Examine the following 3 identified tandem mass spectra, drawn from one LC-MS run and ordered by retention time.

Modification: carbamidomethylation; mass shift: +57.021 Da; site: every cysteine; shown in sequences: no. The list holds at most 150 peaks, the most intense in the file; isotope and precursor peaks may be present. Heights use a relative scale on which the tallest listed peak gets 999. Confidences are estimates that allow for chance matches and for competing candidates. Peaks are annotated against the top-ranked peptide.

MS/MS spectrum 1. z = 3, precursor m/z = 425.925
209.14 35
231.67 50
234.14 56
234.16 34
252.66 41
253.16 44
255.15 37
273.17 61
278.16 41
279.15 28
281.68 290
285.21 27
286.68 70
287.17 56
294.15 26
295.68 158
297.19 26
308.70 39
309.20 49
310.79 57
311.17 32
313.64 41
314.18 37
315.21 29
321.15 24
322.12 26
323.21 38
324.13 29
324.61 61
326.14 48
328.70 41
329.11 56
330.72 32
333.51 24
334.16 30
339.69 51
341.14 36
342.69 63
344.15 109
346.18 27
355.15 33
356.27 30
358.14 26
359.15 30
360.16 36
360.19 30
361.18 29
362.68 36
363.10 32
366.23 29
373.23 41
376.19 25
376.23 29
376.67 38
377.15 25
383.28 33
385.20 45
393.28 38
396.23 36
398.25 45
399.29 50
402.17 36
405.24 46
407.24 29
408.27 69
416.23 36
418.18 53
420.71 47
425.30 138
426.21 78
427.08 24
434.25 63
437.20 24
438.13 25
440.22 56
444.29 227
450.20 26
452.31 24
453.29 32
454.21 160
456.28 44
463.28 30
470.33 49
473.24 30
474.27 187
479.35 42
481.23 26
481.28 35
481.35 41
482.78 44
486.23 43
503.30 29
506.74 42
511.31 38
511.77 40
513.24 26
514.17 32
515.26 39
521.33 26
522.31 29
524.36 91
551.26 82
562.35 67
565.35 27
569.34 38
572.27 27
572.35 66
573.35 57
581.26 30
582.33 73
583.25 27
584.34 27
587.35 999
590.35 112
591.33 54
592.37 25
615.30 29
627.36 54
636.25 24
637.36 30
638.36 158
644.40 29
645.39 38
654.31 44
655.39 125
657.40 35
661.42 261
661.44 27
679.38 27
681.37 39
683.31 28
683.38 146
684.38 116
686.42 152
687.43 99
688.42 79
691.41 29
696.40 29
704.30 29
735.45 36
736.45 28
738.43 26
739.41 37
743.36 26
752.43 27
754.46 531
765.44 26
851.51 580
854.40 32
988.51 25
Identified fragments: 285.21 is b2; 286.68 is b5-H2O++; 287.17 is b5-NH3++; 295.68 is b5++; 297.19 is int(KPA); 344.15 is y3-NH3; 361.18 is y3; 425.30 is a4; 434.25 is int(KPAH); 453.29 is b4; 474.27 is y4; 562.35 is a5; 569.34 is y5-H2O; 572.35 is b5-H2O; 587.35 is y5; 590.35 is b5; 686.42 is y6; 687.43 is y6 isotope; 688.42 is y6 2nd isotope
Possible sequences:
1) RKPAHVLIEGR 99%
Bonds covered: 6 of 10 | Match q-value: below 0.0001 | Species: Caulobacter vibrioides

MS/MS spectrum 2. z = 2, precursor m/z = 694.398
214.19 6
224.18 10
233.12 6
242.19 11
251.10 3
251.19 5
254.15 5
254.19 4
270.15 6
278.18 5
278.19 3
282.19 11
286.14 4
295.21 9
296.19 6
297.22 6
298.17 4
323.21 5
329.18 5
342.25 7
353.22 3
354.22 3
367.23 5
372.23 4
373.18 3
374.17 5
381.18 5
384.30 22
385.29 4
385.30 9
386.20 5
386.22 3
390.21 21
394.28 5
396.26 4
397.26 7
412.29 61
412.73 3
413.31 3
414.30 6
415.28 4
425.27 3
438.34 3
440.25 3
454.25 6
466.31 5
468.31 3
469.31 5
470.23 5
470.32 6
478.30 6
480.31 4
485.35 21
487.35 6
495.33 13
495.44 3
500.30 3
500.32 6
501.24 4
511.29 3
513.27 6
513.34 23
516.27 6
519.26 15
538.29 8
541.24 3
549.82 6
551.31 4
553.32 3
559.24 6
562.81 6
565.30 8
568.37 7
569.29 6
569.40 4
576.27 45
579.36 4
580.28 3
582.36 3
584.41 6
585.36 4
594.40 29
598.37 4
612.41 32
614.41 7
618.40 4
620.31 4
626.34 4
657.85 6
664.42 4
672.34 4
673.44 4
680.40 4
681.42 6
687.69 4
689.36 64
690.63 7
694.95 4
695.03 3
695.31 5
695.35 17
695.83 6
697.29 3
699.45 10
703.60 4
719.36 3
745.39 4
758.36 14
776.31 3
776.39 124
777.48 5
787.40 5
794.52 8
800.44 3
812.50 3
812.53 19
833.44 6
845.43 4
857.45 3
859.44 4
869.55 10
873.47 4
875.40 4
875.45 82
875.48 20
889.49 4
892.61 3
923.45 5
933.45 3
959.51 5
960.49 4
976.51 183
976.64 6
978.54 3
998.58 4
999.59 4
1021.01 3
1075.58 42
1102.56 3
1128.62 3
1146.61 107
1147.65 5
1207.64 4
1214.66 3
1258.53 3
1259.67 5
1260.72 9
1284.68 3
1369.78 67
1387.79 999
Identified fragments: 214.19 is a2; 224.18 is b2-H2O; 242.19 is b2; 295.21 is b3-H2O; 296.19 is b3-NH3; 373.18 is y4-NH3; 384.30 is a4; 385.30 is a4 isotope; 390.21 is y4; 394.28 is b4-H2O; 412.29 is b4; 485.35 is a5; 495.33 is b5-H2O; 501.24 is y5-H2O; 513.34 is b5; 519.26 is y5; 538.29 is y11++; 559.24 is y6-NH3; 562.81 is b12-H2O++; 565.30 is y12-NH3++; 576.27 is y6; 594.40 is b6-H2O; 612.41 is b6; 672.34 is y7-NH3; 681.42 is b7-H2O; 689.36 is y7; 699.45 is b7; 776.39 is y8; 794.52 is b8-H2O; 812.53 is b8; 857.45 is y9-H2O; 869.55 is b9; 875.45 is y9; 976.51 is y10; 998.58 is b10; 999.59 is b10 isotope; 1075.58 is y11; 1128.62 is y12-H2O; 1146.61 is y12; 1259.67 is y13; 1387.79 is prec
Possible sequences:
1) KLAVTVSLGESGAR 99%
Bonds covered: 10 of 13 | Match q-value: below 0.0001 | Species: Caulobacter vibrioides

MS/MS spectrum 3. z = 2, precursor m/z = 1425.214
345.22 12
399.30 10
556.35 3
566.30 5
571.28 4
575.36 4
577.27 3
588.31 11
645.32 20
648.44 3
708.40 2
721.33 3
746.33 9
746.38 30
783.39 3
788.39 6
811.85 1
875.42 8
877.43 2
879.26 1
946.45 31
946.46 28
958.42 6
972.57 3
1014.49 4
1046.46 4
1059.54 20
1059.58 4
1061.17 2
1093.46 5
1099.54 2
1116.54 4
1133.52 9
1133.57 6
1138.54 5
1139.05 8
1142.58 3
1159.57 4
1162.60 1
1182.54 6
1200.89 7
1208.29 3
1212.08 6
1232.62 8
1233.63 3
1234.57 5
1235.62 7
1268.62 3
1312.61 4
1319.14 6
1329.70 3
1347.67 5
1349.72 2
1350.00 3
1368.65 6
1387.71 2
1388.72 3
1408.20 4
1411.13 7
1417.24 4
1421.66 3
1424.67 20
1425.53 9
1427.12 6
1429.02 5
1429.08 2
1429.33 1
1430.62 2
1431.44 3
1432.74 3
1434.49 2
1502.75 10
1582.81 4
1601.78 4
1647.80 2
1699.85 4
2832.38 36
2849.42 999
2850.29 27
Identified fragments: 345.22 is y3; 556.35 is b5-H2O; 571.28 is y5-NH3; 588.31 is y5; 645.32 is y6; 746.38 is y7; 875.42 is y8; 946.46 is y9; 1014.49 is b9-H2O; 1059.54 is y10; 1138.54 is y22++; 1139.05 is y22++ isotope; 1142.58 is y11-H2O; 1212.08 is y23++; 1268.62 is y24++; 1347.67 is b12; 1368.65 is y26++; 1387.71 is y14; 1502.75 is y15; 1601.78 is b15-NH3; 1699.85 is y17-NH3; 2849.42 is prec
Possible sequences:
1) LTVLFDDNNTTIDGVATIAETGDQVAR 90%
Bonds covered: 13 of 26 | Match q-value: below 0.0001 | Species: Caulobacter vibrioides

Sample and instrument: Sample origin: Caulobacter vibrioides NA1000. Sample details: strain: NA1000; material: whole cells. Proteins were cut into peptides with trypsin. Data were collected on timsTOF Pro.